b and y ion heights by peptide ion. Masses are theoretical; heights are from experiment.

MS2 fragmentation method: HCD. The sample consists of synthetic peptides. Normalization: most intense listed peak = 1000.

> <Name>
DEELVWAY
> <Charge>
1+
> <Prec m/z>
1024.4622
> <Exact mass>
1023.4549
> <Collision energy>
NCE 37
182.081 ... 17 y1
245.077 ... 778 b2
253.118 ... 17 y2
374.119 ... 1000 b3
487.203 ... 172 b4
586.272 ... 8 b5
772.351 ... 30 b6
843.388 ... 18 b7

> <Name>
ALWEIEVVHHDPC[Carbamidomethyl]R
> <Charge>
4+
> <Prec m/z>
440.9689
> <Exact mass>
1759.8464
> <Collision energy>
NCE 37
175.119 ... 108 y1
185.128 ... 68 b2
216.605 ... 7 y3++
335.150 ... 18 y2
342.648 ... 112 y5++
371.208 ... 23 b3
411.177 ... 197 y6++
432.202 ... 1000 y3
460.711 ... 54 y7++
500.250 ... 31 b4
510.246 ... 37 y8++
547.229 ... 120 y4
574.767 ... 32 y9++
631.309 ... 38 y10++
684.288 ... 285 y5
695.830 ... 19 y11++
821.347 ... 144 y6
920.416 ... 60 y7
1019.484 ... 24 y8
1148.527 ... 10 y9

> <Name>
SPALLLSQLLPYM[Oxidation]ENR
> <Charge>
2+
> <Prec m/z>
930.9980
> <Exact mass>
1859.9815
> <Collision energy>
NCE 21
175.119 ... 14 y1
185.092 ... 3 b2
256.129 ... 23 b3
289.162 ... 18 y2
369.213 ... 57 b4
418.204 ... 25 y3
482.297 ... 116 b5
565.240 ... 22 y4
595.381 ... 150 b6
682.413 ... 42 b7
690.353 ... 2 y11++
728.303 ... 18 y5
746.895 ... 5 y12++
803.437 ... 8 y13++
810.472 ... 96 b8
825.356 ... 1000 y6
838.956 ... 2 y14++
887.482 ... 4 y15++
923.556 ... 300 b9
938.440 ... 303 y7
1036.640 ... 470 b10
1051.524 ... 123 y8
1133.693 ... 6 b11
1179.583 ... 62 y9
1266.615 ... 138 y10
1296.756 ... 7 b12
1379.699 ... 73 y11
1443.792 ... 9 b13
1492.783 ... 27 y12
1572.834 ... 3 b14
1605.867 ... 2 y13
1676.904 ... 2 y14
1686.877 ... 5 b15

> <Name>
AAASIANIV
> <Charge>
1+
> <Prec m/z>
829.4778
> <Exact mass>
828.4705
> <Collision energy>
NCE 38
143.081 ... 1000 b2
214.119 ... 956 b3
231.170 ... 143 y2
301.151 ... 936 b4
414.235 ... 284 b5
485.272 ... 127 b6
599.315 ... 67 b7
712.399 ... 69 b8

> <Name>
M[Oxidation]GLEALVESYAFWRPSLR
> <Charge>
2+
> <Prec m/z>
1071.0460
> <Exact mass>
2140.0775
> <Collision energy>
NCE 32
175.119 ... 1000 y1
205.064 ... 192 b2
472.288 ... 642 y4
518.228 ... 175 b5
641.838 ... 839 y10++
812.436 ... 146 y13++
847.954 ... 957 y14++
961.537 ... 167 y7
997.528 ... 604 y17++
1411.712 ... 182 y11
1510.780 ... 145 y12
1669.804 ... 175 b14

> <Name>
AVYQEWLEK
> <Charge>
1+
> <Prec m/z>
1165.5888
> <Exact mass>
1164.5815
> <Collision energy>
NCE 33
147.113 ... 142 y1
171.113 ... 170 b2
276.155 ... 416 y2
334.176 ... 274 b3
389.239 ... 414 y3
462.235 ... 366 b4
575.319 ... 1000 y4
591.277 ... 996 b5
704.361 ... 417 y5
777.357 ... 354 b6
832.420 ... 145 y6
890.441 ... 206 b7

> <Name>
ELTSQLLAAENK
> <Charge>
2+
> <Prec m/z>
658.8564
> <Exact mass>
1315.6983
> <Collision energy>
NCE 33
147.113 ... 286 y1
243.134 ... 618 b2
261.156 ... 651 y2
344.182 ... 125 b3
390.198 ... 280 y3
461.235 ... 629 y4
532.273 ... 1000 y5
559.272 ... 58 b5
594.335 ... 41 y11++
645.357 ... 897 y6
672.356 ... 72 b6
758.441 ... 708 y7
886.499 ... 267 y8
973.531 ... 498 y9
1074.579 ... 488 y10

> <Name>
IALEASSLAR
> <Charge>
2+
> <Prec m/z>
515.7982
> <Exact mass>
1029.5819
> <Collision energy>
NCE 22
175.119 ... 40 y1
185.128 ... 920 b2
246.156 ... 63 y2
298.213 ... 352 b3
302.674 ... 1 y6++
359.240 ... 50 y3
367.196 ... 22 y7++
423.738 ... 1000 y8++
427.255 ... 346 b4
446.272 ... 143 y4
459.256 ... 73 y9++
498.292 ... 130 b5
533.304 ... 443 y5
585.324 ... 24 b6
604.341 ... 718 y6
672.356 ... 10 b7
733.384 ... 568 y7
785.440 ... 10 b8
846.468 ... 644 y8
856.477 ... 9 b9
917.505 ... 203 y9

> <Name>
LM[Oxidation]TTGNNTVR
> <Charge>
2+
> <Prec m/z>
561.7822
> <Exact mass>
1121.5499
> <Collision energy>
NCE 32
175.119 ... 66 y1
261.127 ... 236 b2
274.187 ... 28 y2
330.675 ... 2 y6++
362.174 ... 42 b3
375.235 ... 31 y3
381.199 ... 13 y7++
431.723 ... 7 y8++
463.222 ... 7 b4
489.278 ... 33 y4
505.240 ... 36 y9++
603.321 ... 49 y5
634.286 ... 2 b6
660.342 ... 261 y6
761.390 ... 314 y7
862.438 ... 1000 y8
1009.473 ... 39 y9

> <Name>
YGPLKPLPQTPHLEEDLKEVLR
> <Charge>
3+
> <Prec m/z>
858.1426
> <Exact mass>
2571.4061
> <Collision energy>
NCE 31
175.119 ... 110 y1
221.092 ... 38 b2
288.203 ... 21 y2
318.145 ... 389 b3
387.271 ... 58 y3
431.229 ... 146 b4
516.314 ... 34 y4
559.324 ... 72 b5
644.409 ... 46 y5
665.369 ... 73 b12++
690.878 ... 110 y11++
739.404 ... 343 y12++
757.493 ... 124 y6
769.461 ... 91 b7
786.433 ... 41 b14++
789.928 ... 121 y13++
850.954 ... 37 b15++
872.520 ... 79 y7
902.484 ... 1000 y15++
908.467 ... 25 b16++
959.026 ... 90 y16++
1001.563 ... 99 y8
1007.552 ... 875 y17++
1071.599 ... 202 y18++
1095.620 ... 89 b10
1130.605 ... 220 y9
1243.689 ... 212 y10
1380.748 ... 45 y11
1477.801 ... 309 y12
1578.849 ... 27 y13
1803.960 ... 25 y15

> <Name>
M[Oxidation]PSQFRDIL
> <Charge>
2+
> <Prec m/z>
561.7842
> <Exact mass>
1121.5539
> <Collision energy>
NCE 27
132.102 ... 354 y1
245.095 ... 600 b2
245.186 ... 61 y2
332.127 ... 105 b3
382.181 ... 32 b6++
439.695 ... 654 b7++
460.186 ... 83 b4
488.267 ... 434 y8++
496.237 ... 1000 b8++
516.314 ... 215 y4
607.254 ... 42 b5
663.382 ... 512 y5
763.356 ... 22 b6
791.441 ... 454 y6
878.473 ... 866 y7
975.526 ... 551 y8
991.467 ... 128 b8

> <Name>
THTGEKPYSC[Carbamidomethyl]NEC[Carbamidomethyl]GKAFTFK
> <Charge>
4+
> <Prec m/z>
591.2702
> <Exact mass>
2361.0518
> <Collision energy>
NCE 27
147.113 ... 119 y1
239.114 ... 481 b2
294.181 ... 45 y2
340.162 ... 69 b3
457.722 ... 42 b8++
479.744 ... 49 y8++
526.226 ... 64 b5
570.253 ... 302 y14+++
601.287 ... 43 y10++
612.952 ... 58 y15+++
613.334 ... 94 y5
654.321 ... 50 b6
656.617 ... 23 b17+++
674.973 ... 205 y17+++
681.302 ... 45 y11++
702.796 ... 38 b12++
708.656 ... 1000 y18+++
724.818 ... 182 y12++
741.429 ... 23 y6
754.342 ... 32 y19+++
798.451 ... 61 y7
806.350 ... 88 y13++
854.877 ... 286 y14++
918.924 ... 37 y15++
958.482 ... 41 y8

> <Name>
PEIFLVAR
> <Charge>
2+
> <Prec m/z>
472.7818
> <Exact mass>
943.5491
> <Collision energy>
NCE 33
175.119 ... 151 y1
227.103 ... 1000 b2
340.187 ... 207 b3
345.224 ... 135 y3
458.309 ... 313 y4
487.255 ... 41 b4
600.339 ... 17 b5
605.377 ... 805 y5
718.461 ... 944 y6
847.504 ... 602 y7

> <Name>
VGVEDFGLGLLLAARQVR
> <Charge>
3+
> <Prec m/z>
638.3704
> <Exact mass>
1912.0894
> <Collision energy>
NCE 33
157.097 ... 145 b2
175.119 ... 39 y1
256.166 ... 92 b3
385.208 ... 47 b4
463.798 ... 24 y8++
500.235 ... 28 b5
548.851 ... 188 y10++
605.393 ... 72 y11++
633.904 ... 530 y12++
707.438 ... 570 y13++
756.433 ... 21 b15++
764.952 ... 740 y14++
820.462 ... 104 b16++
829.473 ... 1000 y15++
879.007 ... 177 y16++
907.518 ... 656 y17++